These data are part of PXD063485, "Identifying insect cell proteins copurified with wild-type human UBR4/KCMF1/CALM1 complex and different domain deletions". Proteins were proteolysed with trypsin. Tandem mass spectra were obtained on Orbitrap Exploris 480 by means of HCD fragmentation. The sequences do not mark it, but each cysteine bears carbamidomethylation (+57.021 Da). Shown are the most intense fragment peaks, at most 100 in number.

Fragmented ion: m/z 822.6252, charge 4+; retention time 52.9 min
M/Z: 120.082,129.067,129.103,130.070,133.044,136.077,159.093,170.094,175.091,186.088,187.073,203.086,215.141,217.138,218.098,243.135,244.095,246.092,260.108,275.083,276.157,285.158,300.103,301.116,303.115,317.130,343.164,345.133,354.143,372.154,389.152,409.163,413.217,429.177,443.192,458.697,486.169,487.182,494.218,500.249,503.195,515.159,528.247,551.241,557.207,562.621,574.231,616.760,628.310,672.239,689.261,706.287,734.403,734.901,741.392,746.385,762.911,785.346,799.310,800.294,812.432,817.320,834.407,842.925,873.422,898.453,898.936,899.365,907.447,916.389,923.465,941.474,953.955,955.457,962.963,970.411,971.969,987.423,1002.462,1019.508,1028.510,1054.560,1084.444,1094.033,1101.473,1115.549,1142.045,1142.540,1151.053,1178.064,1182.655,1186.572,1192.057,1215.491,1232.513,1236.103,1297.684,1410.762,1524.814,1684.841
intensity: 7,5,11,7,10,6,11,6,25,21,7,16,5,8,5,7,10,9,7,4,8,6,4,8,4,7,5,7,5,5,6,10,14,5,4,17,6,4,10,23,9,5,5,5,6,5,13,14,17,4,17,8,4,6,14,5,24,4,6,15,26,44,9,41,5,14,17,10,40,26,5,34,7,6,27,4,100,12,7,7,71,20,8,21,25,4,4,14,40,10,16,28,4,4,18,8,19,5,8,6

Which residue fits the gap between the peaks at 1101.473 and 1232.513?
That is a gap of 131.040, so it matches methionine (M) (residue mass 131.040).

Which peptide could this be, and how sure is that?
MAGENADQVANMIEECGGIDKIEALQSHEK [fairly confident, 90%]

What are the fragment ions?
129.067 internal-AG, 129.103 y1-H2O, 130.070 y2-NH3++, 133.044 immonium C(cam), 175.091 a2, 186.088 internal-NA, 187.073 internal-GE, 203.086 b2, 215.141 internal-IE-CO, 218.098 internal-NM-CO, 243.135 internal-IE, 244.095 internal-EN, 246.092 internal-NM, 260.108 b3, 275.083 internal-CGG, 276.157 y2, 285.158 internal-VAN, 301.116 internal-GEN, 317.130 internal-ANM, 343.164 internal-DQV, 354.143 internal-SHE, 372.154 internal-AGEN, 389.152 b4, 413.217 y3, 429.177 internal-NADQ, 486.169 b5-NH3, 500.249 y4, 503.195 b5, 557.207 b6-NH3, 574.231 b6, 628.310 y5, 672.239 b7-NH3, 689.261 b7, 734.403 y13++, 734.901 y13++ iso1, 741.392 y6, 762.911 y14++, 799.310 b8-H2O, 800.294 b8-NH3, 812.432 y7, 817.320 b8, 834.407 y15-NH3++, 842.925 y15++, 898.936 y16-NH3++, 899.365 b9-NH3, 907.447 y16++, 916.389 b9, 923.465 y8-H2O, 941.474 y8, 962.963 y17-H2O++, 971.969 y17++, 987.423 b10, 1019.508 y18-H2O++, 1028.510 y18++, 1054.560 y9, 1084.444 b11-NH3, 1094.033 y19++, 1101.473 b11, 1142.045 y20-H2O++, 1142.540 y20-NH3++, 1151.053 y20++, 1178.064 y21-NH3++, 1182.655 y10, 1186.572 y21++, 1215.491 b12-NH3, 1232.513 b12, 1236.103 y22++, 1297.684 y11, 1410.762 y12, 1524.814 y14, 1684.841 y15

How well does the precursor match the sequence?
By calculation the m/z is 822.6299, which means an error of -5.7 ppm.

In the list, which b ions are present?
b2, b3, b4, b5, b6, b7, b8, b9, b10, b11 and b12.

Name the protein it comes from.
Importin subunit alpha (LOC113493033, A0A7E5VE87), residues 438 to 467.